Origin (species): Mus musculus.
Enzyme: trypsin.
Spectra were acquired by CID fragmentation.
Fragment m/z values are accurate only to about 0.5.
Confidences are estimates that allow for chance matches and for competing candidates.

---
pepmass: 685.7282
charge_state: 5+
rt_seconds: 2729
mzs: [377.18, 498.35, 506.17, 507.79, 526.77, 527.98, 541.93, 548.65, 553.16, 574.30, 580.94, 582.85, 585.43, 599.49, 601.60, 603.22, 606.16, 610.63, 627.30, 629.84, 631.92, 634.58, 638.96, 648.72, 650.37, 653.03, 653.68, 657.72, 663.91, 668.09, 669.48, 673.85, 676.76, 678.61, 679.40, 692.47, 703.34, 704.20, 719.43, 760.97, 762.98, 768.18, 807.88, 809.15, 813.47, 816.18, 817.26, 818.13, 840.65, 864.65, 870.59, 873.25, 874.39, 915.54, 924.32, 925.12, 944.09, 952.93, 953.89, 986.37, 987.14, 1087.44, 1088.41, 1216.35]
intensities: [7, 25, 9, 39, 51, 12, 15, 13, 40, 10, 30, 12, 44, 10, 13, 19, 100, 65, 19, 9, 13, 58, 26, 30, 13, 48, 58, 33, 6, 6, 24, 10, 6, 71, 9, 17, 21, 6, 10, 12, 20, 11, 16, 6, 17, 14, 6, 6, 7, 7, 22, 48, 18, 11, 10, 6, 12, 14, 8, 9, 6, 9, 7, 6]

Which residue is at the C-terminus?
R (arginine).

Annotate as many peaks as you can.
377.18 y3 +SDR, 506.17 y4 +E, 669.48 y5 +Y, 816.18 y6 +F, 873.25 y7 +G, 986.37 y8 +L, 1087.44 y9 +T, 1216.35 y10 +E, 840.65 y14++, 924.32 y16++ +PA, 952.93 y17++ +G, 663.91 b12++, 692.47 b13++ +G, 760.97 b14++ +H, 526.77 b15+++ +G, 582.85 b17+++ +PA, 657.72 b19+++ +PQ, 870.59 b25+++, 944.09 y17-H2O++, 817.26 y6 13C, 874.39 y7 13C, 1088.41 y9 13C

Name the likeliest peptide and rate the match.
(tmt)-TGRGEAEQPGGGGHGPAPQHTETLGFYESDR, probability 0.99

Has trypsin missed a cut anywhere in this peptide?
Missed after R3; count 1.

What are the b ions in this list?
b12, b13, b14, b15, b17, b19 and b25.